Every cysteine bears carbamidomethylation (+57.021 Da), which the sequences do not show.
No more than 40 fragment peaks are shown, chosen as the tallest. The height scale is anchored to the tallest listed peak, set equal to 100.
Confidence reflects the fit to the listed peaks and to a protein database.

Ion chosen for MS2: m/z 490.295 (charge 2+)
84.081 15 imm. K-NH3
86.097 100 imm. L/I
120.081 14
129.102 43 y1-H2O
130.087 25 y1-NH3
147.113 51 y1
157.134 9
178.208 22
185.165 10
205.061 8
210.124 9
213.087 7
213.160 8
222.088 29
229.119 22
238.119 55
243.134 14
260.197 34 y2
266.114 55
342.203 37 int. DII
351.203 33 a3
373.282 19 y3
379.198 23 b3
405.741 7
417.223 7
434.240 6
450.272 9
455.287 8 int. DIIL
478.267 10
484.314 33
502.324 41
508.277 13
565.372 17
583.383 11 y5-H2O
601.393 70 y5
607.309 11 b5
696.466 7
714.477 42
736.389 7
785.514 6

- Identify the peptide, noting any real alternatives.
  - (ac)-E(pyro)PKDIILK (very strong, 99%)

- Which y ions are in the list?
  y1, y2, y3 and y5.

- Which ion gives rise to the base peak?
  mz=86.097; ion=imm. L/I; description=the immonium ion of leucine or isoleucine